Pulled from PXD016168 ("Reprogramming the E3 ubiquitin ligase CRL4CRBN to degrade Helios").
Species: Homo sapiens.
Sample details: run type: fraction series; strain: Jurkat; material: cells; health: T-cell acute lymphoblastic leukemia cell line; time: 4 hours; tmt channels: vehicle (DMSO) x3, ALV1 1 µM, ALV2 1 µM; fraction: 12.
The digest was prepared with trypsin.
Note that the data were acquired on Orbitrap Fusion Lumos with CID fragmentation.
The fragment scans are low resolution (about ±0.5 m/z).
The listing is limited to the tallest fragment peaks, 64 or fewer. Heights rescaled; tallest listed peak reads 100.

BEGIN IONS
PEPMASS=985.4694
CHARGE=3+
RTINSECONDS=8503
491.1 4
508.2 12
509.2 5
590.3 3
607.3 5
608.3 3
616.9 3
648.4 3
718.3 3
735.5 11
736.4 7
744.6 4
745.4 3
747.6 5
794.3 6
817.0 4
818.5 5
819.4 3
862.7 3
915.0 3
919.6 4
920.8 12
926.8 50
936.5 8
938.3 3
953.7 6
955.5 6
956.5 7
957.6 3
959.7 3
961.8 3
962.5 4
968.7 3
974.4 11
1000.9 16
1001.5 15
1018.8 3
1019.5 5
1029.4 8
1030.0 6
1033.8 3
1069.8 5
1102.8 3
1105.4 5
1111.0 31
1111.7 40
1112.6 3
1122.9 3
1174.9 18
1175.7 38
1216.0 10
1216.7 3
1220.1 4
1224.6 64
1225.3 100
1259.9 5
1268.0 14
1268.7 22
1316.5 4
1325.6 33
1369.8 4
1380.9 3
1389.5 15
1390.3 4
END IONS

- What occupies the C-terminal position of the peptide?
  C = cysteine.

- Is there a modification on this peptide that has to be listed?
  Yes, report a TMT 6/10/11-plex tag on the N-terminus and carbamidomethylation on C25.

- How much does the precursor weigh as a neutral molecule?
  By the relation M = (m/z − 1.00728) × 3, M is 2953.386 Da.

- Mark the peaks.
  508.2	y4
607.3	y5 +V
735.5	y6 +Q
955.5	y8 +GY
648.4	b4
747.6	b5 +V
818.5	b6 +A
919.6	b7 +T
1033.8	b9 +GG
744.6	b13^2+
862.7	b15^2+ +VH
1000.9	b17^2+ +FE
1111.0	b19^2+ +GY
1174.9	b20^2+ +Q
1224.6	b21^2+ +V
1268.0	b22^2+ +S
590.3	y5-17
718.3	y6-17
1216.0	b21-17^2+
509.2	y4 isotope
736.4	y6 isotope
819.4	b6 isotope

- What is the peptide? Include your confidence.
  [+229.1629]-FVTAVATGGPDNQVHFEGYQVSNQC[+57.0215] (99%)

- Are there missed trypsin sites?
  No missed cleavages.